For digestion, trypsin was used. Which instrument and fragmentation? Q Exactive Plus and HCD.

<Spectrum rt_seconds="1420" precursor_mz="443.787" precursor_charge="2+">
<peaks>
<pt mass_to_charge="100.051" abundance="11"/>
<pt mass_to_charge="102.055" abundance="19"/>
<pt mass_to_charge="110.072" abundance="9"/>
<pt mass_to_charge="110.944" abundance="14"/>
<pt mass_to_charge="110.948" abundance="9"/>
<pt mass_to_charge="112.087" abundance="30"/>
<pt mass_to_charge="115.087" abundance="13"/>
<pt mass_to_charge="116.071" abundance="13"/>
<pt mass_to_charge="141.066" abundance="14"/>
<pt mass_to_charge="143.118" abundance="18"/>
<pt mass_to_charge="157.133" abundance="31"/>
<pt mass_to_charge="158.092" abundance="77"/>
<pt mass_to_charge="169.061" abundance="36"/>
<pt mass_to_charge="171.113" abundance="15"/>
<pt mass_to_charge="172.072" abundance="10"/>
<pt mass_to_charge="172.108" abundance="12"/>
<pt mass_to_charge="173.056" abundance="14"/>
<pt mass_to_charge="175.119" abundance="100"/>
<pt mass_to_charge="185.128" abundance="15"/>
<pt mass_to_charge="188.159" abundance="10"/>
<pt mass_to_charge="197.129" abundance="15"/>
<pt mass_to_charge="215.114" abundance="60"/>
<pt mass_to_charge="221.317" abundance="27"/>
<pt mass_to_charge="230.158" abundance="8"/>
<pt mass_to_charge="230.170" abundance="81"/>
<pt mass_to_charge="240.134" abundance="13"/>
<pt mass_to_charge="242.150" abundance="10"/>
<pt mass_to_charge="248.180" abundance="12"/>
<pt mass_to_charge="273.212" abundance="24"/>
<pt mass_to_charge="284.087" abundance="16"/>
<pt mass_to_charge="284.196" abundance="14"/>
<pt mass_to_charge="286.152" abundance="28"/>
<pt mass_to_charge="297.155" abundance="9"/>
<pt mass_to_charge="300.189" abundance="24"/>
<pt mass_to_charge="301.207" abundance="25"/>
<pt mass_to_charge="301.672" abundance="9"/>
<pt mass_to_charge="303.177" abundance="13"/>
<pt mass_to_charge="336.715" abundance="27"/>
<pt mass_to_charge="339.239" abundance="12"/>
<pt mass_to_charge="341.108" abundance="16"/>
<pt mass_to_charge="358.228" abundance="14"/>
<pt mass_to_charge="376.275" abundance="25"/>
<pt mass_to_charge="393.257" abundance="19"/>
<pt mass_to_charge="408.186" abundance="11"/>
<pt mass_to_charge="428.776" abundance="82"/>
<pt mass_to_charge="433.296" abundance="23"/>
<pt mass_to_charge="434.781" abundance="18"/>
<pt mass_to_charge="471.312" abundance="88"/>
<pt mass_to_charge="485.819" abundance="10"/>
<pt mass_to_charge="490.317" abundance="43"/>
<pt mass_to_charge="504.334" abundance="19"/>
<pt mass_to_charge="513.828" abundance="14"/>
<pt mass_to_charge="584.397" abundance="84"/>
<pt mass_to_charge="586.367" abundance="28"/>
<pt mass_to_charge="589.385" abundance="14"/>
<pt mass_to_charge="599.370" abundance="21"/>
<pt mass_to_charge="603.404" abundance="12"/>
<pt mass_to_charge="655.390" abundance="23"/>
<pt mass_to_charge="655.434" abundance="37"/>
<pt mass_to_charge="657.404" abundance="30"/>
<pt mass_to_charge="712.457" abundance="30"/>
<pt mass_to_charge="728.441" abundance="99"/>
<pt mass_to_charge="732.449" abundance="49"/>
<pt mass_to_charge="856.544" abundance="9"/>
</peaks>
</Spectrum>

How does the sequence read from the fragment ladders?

The neutral mass of the precursor (m/z 443.787, 2+) is 885.559 Da.

Reading the y ions from the C-terminus, with water plus a proton (19.018) as the start:
y1 175.119: +156.101 = R
y? 303.177: +128.058 = a gap, perhaps Q, or A + G
y? 586.367: +283.190 = a gap (residues unknown)
From the final y ion to the whole peptide (MH+): 300.20 = A with the terminal +229.16

For the b series, read from the N-terminus and start from a proton (1.007):
b1 301.207: +300.200 = A with the terminal +229.16
b2 358.228: +57.021 = G
b3 471.312: +113.084 = L/I
b4 584.397: +113.085 = L/I
b5 655.434: +71.037 = A
b6 712.457: +57.023 = G
(MH+ - H2O) less the final b ion: 156.10 = R

The matched peptide reads [+229.1629]-AGLLAGR and has a calculated mass of 885.560 Da. Note that the steps do not separate L from I.

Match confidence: confident
Labelled peaks:
| m/z | ion |
|---|---|
| 112.087 | imm. R-NH3 |
| 158.092 | y1-NH3 |
| 175.119 | y1 |
| 215.114 | y2-NH3 |
| 230.170 | tag ion |
| 242.150 | internal LAG |
| 273.212 | a1 |
| 284.196 | internal GLL |
| 286.152 | y3-NH3 |
| 301.207 | b1 |
| 303.177 | y3 |
| 358.228 | b2 |
| 434.781 | precursor-H2O++ |
| 471.312 | b3 |
| 584.397 | b4 |
| 586.367 | y6 |
| 655.434 | b5 |
| 712.457 | b6 |